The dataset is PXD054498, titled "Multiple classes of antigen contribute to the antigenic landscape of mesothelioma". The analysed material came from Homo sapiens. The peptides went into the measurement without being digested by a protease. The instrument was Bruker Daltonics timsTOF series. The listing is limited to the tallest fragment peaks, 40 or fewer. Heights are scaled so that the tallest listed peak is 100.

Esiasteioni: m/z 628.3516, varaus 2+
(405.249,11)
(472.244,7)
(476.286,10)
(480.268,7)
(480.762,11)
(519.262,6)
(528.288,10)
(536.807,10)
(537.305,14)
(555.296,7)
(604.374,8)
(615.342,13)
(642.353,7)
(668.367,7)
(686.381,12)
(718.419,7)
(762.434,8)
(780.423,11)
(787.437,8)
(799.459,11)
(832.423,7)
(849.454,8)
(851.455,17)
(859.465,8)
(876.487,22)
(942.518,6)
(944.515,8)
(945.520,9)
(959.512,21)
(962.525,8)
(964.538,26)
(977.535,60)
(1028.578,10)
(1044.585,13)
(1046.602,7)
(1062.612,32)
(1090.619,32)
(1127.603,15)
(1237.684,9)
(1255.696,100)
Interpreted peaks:
* 780.423 = y7
* 851.455 = y8 +A
* 964.538 = y9 +L
* 1127.603 = y10 +Y
* 405.249 = b3 +KYL
* 476.286 = b4 +A
* 604.374 = b5 +K
* 718.419 = b6 +N
* 876.487 = b8 +SA
* 977.535 = b9 +T
* 1090.619 = b10 +L
* 555.296 = y10-H2O(2+)
* 787.437 = b7-H2O
* 859.465 = b8-NH3
* 480.268 = b9-H2O(2+)
* 480.762 = b9-NH3(2+)
* 536.807 = b10-H2O(2+)
* 537.305 = b10-NH3(2+)
* 1062.612 = a10
* 1255.696 = precursor
Sequence: KYLAKNSATLF
Confidence in the match: almost certain
Mods: none
Backbone bonds with an ion: 9 of 10
Species: Homo sapiens
Precursor neutral mass: 1254.689 Da
Residues the ladder does not order: S7-A8